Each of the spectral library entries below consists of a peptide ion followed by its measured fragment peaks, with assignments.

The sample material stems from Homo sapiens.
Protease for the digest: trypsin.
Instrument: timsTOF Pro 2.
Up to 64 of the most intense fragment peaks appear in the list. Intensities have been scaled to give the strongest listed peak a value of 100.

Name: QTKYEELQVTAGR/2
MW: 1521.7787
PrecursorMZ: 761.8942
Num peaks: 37
334.163 1
341.185 2 b3-NH3
382.177 1
404.233 2 y4
503.294 3 y5
521.261 1 b4
541.283 1
631.350 4 y6
633.298 2 b5-NH3
647.838 3
650.322 1 b5
674.328 1
681.630 1
702.324 1
722.270 1
744.428 7 y7
744.878 3
753.388 19 precursor-NH3^2+
754.016 2
756.327 1
764.373 2
765.306 1
779.348 2 b6
873.474 4 y8
929.364 1
985.488 1 y9-NH3
1002.514 6 y9
1139.498 1
1165.591 12 y10
1293.669 13 y11
1310.652 2
1394.714 2 y12
1411.788 2
1504.766 76
1506.760 11
1522.780 100 precursor
1524.794 3
Confidence: confident, 99%